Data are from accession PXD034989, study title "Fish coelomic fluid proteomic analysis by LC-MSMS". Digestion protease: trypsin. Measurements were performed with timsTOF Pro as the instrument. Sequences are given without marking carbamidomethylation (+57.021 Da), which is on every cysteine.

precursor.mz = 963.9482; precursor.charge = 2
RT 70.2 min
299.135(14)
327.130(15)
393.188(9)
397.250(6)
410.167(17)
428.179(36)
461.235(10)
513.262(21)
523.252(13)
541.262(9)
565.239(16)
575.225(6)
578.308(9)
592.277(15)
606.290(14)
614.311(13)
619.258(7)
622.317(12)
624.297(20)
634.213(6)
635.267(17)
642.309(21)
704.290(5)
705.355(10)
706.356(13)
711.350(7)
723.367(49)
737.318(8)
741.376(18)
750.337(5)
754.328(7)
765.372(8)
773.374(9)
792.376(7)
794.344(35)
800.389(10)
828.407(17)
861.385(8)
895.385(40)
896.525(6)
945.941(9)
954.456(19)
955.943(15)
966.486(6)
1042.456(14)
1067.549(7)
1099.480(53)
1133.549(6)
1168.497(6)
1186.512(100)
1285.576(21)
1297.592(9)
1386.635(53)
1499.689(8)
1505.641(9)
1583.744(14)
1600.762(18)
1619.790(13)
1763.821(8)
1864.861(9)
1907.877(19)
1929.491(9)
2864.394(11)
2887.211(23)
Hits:
  YYTLTVSGFTGTAGDSMR (very high)
Modifications: none; Formula: C84H127N21O29S; Monoisotopic mass: 1925.8829 Da; Backbone bonds with an ion: 13 of 17; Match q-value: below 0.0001; Protein match: Fibrinogen C-terminal domain-containing protein (A0A8C9WXM5)
Peaks accounted for: 299.135 = a2; 327.130 = b2; 393.188 = y3; 410.167 = b3-H2O; 428.179 = b3; 523.252 = b4-H2O; 541.262 = b4; 565.239 = y5; 614.311 = a5; 619.258 = y6-NH3; 624.297 = b5-H2O; 642.309 = b5; 723.367 = b6-H2O; 737.318 = y7; 741.376 = b6; 792.376 = y16-NH3²⁺; 794.344 = y8; 828.407 = b7; 895.385 = y9; 1042.456 = y10; 1099.480 = y11; 1133.549 = b10; 1168.497 = y12-H2O; 1186.512 = y12; 1285.576 = y13; 1386.635 = y14; 1499.689 = y15; 1583.744 = y16-NH3; 1600.762 = y16; 1763.821 = y17